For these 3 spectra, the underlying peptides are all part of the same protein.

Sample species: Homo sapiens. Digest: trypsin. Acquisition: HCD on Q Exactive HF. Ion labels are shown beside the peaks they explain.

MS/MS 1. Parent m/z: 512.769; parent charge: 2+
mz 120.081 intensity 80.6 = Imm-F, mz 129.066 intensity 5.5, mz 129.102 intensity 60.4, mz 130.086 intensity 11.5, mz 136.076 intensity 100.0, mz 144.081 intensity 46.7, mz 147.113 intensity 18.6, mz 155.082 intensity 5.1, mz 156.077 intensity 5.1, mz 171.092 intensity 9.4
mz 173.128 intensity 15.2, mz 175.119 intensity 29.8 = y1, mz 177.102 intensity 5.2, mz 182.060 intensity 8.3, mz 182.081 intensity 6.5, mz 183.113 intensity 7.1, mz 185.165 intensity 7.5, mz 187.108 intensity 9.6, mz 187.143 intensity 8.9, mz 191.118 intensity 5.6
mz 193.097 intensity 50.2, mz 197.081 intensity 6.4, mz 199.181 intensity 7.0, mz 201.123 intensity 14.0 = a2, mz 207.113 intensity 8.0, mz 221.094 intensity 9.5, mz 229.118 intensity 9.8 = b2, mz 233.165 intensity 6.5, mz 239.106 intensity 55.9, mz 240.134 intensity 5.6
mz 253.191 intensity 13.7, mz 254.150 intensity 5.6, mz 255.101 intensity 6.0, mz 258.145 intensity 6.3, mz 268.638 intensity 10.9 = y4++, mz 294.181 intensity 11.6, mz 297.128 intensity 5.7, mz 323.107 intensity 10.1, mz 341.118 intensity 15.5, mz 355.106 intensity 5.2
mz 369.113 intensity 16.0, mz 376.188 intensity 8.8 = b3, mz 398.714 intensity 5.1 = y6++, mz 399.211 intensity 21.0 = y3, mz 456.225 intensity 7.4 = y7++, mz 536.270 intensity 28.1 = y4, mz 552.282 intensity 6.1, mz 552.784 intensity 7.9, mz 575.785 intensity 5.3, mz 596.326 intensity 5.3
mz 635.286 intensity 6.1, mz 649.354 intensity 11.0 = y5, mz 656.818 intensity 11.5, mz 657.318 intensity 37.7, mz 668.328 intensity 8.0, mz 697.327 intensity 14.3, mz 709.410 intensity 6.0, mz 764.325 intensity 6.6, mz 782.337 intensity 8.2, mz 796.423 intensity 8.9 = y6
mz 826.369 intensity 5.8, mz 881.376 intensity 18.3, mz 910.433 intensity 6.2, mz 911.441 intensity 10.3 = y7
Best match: LDFLHSHR
P(correct): 99%

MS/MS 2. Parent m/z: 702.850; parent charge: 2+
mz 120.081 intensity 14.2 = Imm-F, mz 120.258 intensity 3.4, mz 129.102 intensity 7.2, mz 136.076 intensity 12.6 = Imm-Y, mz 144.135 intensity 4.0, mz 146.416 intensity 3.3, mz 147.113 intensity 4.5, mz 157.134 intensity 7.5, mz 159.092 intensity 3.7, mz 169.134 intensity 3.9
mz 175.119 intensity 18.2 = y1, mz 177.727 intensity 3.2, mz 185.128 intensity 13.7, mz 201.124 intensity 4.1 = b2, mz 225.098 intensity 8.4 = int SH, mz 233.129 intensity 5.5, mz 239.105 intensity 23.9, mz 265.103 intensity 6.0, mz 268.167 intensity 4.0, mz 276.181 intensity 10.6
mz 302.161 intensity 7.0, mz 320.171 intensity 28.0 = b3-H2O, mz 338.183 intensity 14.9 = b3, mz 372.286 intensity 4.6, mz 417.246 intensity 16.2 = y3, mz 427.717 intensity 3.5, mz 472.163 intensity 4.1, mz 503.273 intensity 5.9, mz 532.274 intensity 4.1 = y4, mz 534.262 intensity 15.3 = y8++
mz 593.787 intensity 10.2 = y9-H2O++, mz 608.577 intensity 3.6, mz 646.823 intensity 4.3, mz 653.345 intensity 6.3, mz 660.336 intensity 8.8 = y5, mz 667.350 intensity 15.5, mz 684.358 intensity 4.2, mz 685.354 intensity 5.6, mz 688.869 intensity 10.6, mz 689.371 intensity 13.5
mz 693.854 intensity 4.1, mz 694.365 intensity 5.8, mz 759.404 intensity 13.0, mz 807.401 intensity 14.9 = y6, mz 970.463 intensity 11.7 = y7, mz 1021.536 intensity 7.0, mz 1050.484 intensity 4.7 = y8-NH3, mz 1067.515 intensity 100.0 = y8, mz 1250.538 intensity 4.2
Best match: LSHPYFQDLER
P(correct): 99%

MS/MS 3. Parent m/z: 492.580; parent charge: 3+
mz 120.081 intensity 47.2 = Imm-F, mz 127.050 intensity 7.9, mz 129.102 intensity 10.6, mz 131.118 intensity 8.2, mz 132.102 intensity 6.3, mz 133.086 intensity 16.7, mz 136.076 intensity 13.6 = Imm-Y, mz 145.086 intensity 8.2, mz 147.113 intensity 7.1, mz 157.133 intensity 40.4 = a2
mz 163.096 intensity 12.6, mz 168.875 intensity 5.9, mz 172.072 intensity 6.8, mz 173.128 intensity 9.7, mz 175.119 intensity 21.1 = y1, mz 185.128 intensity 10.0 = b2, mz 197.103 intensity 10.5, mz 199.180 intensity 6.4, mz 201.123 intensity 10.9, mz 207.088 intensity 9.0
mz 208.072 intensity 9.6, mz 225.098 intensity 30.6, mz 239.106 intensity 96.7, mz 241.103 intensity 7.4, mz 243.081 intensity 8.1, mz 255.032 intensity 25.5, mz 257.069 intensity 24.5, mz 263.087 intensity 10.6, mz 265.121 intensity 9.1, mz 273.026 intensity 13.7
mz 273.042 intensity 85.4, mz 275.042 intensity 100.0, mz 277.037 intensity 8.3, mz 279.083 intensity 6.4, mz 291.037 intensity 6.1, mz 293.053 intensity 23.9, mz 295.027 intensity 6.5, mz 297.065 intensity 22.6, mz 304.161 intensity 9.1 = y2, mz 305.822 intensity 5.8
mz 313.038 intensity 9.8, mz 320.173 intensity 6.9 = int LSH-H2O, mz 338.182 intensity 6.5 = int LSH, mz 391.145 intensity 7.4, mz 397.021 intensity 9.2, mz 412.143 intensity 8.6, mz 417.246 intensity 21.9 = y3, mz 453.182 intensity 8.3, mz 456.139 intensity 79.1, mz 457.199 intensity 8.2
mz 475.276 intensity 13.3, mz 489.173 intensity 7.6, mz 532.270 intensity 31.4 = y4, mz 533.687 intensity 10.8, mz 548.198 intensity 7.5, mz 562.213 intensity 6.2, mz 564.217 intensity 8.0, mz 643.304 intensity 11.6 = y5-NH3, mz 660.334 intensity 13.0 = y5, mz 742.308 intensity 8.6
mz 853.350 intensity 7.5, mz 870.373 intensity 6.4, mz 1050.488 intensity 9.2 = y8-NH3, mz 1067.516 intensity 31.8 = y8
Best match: ALSHPYFQDLER
P(correct): 99%

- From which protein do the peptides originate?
  Cyclin-dependent kinase 6 (CDK6, Q00534).

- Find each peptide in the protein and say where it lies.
  LDFLHSHR (133-140), ALSHPYFQDLER (294-305), LSHPYFQDLER (295-305).

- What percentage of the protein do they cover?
  A total of 20 of 326 residues (6%).